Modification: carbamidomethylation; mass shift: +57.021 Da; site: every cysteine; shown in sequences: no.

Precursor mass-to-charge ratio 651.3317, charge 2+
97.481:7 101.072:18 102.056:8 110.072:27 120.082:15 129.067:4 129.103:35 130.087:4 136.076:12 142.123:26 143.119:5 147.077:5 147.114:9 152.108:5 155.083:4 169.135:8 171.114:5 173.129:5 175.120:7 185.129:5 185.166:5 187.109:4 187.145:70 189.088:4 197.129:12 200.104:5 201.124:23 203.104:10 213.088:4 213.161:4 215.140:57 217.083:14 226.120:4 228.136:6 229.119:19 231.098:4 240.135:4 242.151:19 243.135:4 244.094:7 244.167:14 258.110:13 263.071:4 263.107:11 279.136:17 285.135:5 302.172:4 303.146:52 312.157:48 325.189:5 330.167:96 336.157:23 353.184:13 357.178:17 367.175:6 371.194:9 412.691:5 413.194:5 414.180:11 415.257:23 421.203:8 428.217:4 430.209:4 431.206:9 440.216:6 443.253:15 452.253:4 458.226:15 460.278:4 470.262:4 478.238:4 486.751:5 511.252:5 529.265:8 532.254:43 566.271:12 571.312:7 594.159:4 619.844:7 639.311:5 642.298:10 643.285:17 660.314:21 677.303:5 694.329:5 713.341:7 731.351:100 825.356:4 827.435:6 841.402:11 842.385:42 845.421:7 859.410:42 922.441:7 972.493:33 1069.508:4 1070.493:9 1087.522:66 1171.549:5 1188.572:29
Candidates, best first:
  ITDLQAQTQHF	very strong, 99%
Chemical formula: C57H88N16O19
Monoisotopic mass: 1300.6412 Da
Error: +5.9 ppm
Explained intensity: 72%
Neutral mass: 1300.649 Da
Peaks accounted for: 731.351 = y6; 330.167 = b3; 187.145 = a2; 1087.522 = y9; 215.140 = b2; 303.146 = y2; 312.157 = b3-18; 532.254 = y4; 859.410 = y7; 842.385 = y7-17; 972.493 = y8; 1188.572 = y10; 110.072 = Imm-H; 201.124 = internal DL-28; 415.257 = a4; 660.314 = y5; 242.151 = internal LQ; 229.119 = internal DL; 101.072 = Imm-Q; 643.285 = y5-17; 357.178 = internal DLQ; 120.082 = Imm-F; 458.226 = internal TDLQ; 443.253 = b4; 217.083 = internal TD; 197.129 = b2-18; 414.180 = y3-17; 841.402 = y7-18; 642.298 = y5-18; 1070.493 = y9-17; 431.206 = y3; 421.203 = y7-18^2; 713.341 = y6-18; 571.312 = b5; 367.175 = internal TQH; 486.751 = y8^2; 413.194 = y3-18; 200.104 = internal QA; 1171.549 = y10-17; 285.135 = y2-18; 430.209 = y7^2; 428.217 = internal DLQA; 189.088 = internal TD-28; 302.172 = a3; 1069.508 = y9-18; 478.238 = y8-17^2

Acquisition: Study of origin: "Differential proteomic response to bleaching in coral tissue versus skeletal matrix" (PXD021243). Inner skeleton pieces sonicated in urea/bicarbonate, reduced with TCEP, alkylated with iodoacetamide, trypsin digested, desalted on spin columns; label-free nanoLC-MS/MS on a fused silica capillary column with Q Exactive Plus. Recorded for this sample: organism: Montipora capitata; material: skeletal matrix; treatment: non-bleached. The protein sample was treated with trypsin for digestion. Peptide fragmentation: HCD.